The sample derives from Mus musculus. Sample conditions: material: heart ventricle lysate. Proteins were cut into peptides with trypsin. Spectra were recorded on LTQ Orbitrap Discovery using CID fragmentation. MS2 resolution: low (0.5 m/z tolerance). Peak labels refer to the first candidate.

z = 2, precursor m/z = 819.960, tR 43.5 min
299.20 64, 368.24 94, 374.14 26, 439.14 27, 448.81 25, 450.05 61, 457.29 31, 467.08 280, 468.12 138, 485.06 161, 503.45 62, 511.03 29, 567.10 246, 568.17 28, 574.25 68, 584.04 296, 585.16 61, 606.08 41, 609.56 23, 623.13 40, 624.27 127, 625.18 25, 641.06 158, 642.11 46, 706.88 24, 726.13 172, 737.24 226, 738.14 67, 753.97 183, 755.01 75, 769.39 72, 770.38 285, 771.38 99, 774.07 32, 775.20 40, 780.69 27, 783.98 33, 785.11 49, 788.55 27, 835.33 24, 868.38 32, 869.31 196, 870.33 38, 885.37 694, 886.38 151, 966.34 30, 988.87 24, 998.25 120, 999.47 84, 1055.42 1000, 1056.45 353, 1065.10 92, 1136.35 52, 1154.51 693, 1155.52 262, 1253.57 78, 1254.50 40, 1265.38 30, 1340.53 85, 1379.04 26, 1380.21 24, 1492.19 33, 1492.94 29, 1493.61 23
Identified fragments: 368.24 = b4-H2O; 374.14 = y3; 467.08 = b5-H2O; 485.06 = b5; 567.10 = b6-NH3; 568.17 = b6-NH3 isotope; 574.25 = y5; 584.04 = b6; 585.16 = b6 isotope; 623.13 = b7-H2O; 641.06 = b7; 642.11 = b7 isotope; 770.38 = y7; 771.38 = y7 isotope; 868.38 = y8-NH3; 869.31 = b9; 870.33 = b9 isotope; 885.37 = y8; 886.38 = y8 isotope; 966.34 = b10; 998.25 = y9; 1055.42 = y10; 1056.45 = y10 isotope; 1154.51 = y11; 1155.52 = y11 isotope; 1253.57 = y12; 1254.50 = y12 isotope; 1265.38 = b13; 1340.53 = y13
Top candidate: [Carbamidomethyl]-LGASVVGIDPVAENIK
Certainty: likely, 70%
Observed mass: 1637.905 Da